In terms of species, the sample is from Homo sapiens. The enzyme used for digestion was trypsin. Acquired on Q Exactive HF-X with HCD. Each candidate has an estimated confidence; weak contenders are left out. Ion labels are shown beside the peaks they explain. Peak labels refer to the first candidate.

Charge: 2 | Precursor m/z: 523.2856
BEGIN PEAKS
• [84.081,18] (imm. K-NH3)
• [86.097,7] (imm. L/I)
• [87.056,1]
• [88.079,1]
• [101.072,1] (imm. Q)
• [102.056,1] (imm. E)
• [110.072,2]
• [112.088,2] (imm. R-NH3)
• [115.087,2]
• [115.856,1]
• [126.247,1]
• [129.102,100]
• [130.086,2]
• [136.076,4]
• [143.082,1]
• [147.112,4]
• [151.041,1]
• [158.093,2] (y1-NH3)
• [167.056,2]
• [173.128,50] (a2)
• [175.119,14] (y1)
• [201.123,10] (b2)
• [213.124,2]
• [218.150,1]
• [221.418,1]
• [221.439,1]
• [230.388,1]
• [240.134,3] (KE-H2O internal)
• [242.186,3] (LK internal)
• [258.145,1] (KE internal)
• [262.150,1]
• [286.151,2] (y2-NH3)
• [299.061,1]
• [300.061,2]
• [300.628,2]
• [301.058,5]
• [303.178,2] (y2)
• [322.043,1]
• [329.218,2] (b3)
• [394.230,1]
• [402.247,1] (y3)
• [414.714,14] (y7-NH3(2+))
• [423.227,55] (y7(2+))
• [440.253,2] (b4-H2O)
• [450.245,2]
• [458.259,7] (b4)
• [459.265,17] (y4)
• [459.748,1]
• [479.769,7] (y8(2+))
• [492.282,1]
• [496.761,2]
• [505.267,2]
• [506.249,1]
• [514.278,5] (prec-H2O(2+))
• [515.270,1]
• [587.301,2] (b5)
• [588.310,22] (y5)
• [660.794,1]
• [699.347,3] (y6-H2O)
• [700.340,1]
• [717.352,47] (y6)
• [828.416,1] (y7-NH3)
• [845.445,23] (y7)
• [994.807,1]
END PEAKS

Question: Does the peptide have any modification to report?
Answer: Modifications to report: none.

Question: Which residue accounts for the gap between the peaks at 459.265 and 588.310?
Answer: The spacing of 129.045 matches glutamate (E), whose residue mass is 129.043.

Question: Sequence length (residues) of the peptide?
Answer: It has 9 residues.

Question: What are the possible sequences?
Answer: SLKEEGVQR [almost certain, 99%]

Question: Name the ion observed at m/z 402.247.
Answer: m/z 402.247 is y3: the last 3 residues (VQR), charge 1+.

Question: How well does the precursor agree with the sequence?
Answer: The error is +0.3 ppm relative to the theoretical m/z of 523.2855.